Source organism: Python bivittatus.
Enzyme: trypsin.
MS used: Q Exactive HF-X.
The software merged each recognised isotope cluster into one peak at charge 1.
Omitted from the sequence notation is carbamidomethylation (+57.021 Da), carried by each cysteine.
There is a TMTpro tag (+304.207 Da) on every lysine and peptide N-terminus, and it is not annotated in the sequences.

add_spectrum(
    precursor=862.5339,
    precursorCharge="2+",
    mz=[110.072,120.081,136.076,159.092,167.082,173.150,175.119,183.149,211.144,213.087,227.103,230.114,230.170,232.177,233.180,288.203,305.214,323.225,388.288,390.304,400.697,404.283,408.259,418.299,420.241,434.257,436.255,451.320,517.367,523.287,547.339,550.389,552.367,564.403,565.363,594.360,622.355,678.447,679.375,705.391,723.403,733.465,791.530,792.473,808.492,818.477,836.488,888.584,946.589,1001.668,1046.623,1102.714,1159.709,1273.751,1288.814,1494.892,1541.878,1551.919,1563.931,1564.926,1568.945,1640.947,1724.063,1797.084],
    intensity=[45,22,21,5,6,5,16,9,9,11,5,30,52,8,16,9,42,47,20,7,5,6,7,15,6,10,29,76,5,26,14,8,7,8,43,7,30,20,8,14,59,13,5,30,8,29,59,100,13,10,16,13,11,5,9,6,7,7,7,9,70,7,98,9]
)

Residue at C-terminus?
Lysine [K].

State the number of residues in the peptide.
Residue count: 10.

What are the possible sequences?
* MSVTLPLINK - confident

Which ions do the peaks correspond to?
m/z 451.320: y1
m/z 565.363: y2
m/z 678.447: y3
m/z 791.530: y4
m/z 888.584: y5
m/z 1001.668: y6
m/z 1102.714: y7
m/z 1288.814: y9
m/z 436.255: b1
m/z 523.287: b2
m/z 622.355: b3
m/z 723.403: b4
m/z 836.488: b5
m/z 1046.623: b7
m/z 1159.709: b8
m/z 1273.751: b9
m/z 705.391: b4-H2O
m/z 818.477: b5-H2O
m/z 408.259: a1
m/z 594.360: a3
m/z 808.492: a5
m/z 1724.063: precursor
m/z 183.149: LP-CO internal
m/z 211.144: LP internal
m/z 305.214: whole tag

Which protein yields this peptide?
GDH/6PGL endoplasmic bifunctional protein (H6PD, A0A9F2R9E2), residues 739 to 748.

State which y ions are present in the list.
y1, y2, y3, y4, y5, y6, y7 and y9.

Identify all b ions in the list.
b1, b2, b3, b4, b5, b7, b8 and b9.

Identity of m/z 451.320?
That's y1 at m/z 451.320, in other words the last residue (K), charge 1+.